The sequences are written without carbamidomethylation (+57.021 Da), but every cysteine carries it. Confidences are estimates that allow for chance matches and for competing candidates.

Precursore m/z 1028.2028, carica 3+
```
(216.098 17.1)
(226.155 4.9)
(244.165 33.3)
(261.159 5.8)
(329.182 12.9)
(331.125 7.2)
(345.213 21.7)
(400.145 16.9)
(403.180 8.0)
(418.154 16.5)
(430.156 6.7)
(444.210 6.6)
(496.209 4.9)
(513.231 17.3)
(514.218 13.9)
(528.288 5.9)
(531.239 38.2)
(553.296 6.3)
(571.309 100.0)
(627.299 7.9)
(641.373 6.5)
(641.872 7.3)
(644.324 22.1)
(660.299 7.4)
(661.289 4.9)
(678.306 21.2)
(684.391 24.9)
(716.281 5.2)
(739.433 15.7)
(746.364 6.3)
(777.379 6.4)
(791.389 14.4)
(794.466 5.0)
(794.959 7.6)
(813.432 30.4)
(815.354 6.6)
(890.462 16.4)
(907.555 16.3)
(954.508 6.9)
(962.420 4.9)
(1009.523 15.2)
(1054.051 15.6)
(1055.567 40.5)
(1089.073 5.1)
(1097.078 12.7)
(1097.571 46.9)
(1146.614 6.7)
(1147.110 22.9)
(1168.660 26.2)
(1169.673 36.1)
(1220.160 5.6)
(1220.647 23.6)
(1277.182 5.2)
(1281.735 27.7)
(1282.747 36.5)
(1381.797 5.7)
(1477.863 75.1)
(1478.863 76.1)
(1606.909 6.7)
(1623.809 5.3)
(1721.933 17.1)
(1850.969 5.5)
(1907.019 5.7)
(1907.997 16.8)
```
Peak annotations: 244.165 [y2 +PK] | 345.213 [y3 +T] | 571.309 [y5 +PE] | 684.391 [y6 +L] | 813.432 [y7 +E] | 1055.567 [y8 +K[+114.0429]] | 528.288 [y8++] | 1168.660 [y9 +L] | 1281.735 [y10 +L] | 641.373 [y10++] | 1477.863 [y12 +PV] | 739.433 [y12++] | 1907.019 [y16] | 1097.078 [y19++ +SAQ] | 1146.614 [y20++ +V] | 1220.160 [y21++ +F] | 403.180 [b4] | 531.239 [b5 +Q] | 644.324 [b6 +L] | 791.389 [b7 +F] | 890.462 [b8 +V] | 226.155 [y2-H2O] | 553.296 [y5-H2O] | 794.466 [y13-H2O++] | 794.959 [y13-NH3++] | 1009.523 [y17-NH3++] | 513.231 [b5-H2O] | 514.218 [b5-NH3] | 627.299 [b6-NH3] | 216.098 [int SQ] | 261.159 [int LF] | 329.182 [int SQL] | 331.125 [int DSQ] | 418.154 [int SDSQ] | 430.156 [int QGED] | 444.210 [int DSQL] | 641.872 [y10++ isotope] | 1169.673 [y9 isotope] | 1282.747 [y10 isotope] | 1478.863 [y12 isotope]
Rank 1: ISDSQLFVSAQGEDQPVLLK[+114.0429]ELPETPK
Estimated confidence: 99%
Calculated mass: 3081.5870 Da | Error: -0.1 ppm | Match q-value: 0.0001 | Taxon: Mus musculus

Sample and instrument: The sample comes from Mus musculus. Sample conditions: material: macrophages; treatment: lipopolysaccharide; extract: K-ε-GG ubiquitin remnant peptide enrichment. Protease for the digest: trypsin. Spectra were acquired by HCD fragmentation; the instrument was Q Exactive.